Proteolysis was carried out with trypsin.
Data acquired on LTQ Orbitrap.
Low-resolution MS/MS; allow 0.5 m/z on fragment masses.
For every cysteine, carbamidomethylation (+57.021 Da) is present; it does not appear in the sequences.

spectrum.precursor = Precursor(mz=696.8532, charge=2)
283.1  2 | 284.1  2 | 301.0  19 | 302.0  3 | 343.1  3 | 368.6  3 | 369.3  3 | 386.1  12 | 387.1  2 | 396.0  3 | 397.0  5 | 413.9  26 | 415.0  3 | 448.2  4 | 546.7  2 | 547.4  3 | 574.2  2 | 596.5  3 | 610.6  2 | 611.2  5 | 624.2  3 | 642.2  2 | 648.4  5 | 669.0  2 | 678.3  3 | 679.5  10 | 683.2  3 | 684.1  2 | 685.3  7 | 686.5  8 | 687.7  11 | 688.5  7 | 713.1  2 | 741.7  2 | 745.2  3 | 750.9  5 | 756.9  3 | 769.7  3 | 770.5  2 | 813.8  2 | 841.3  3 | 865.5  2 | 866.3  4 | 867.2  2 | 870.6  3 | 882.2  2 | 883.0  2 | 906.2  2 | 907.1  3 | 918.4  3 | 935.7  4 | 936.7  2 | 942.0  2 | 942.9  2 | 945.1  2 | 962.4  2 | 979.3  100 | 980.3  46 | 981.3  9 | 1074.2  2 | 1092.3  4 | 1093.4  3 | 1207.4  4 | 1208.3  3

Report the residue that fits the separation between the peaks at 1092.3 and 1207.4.
The gap is 115.1, which matches aspartate (D), residue mass 115.0.

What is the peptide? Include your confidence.
ANDLPSFTVETAK 99%

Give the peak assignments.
{"y4": 448.2, "y9": 979.3, "y10": 1092.3, "y11": 1207.4, "b3": 301.0, "b4": 413.9, "b7": 745.2, "b4-H2O": 396.0, "b4-NH3": 397.0, "a4": 386.1, "prec-H2O^2": 687.7, "b4 13C": 415.0, "y9 13C": 980.3, "y10 13C": 1093.4, "y11 13C": 1208.3}

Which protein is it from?
Carbon monoxide dehydrogenase large chain (cutL, A0ABM9IQ84, Ralstonia pickettii), residues 720 to 732 (other genes whose proteins hold it: 3).

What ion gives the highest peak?
Identity of m/z 979.3: y9 - the last 9 residues (PSFTVETAK), charge 1+.

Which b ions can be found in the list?
b3, b4 and b7.

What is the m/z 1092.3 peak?
m/z 1092.3 corresponds to y10, i.e. the last 10 residues (LPSFTVETAK), charge 1+.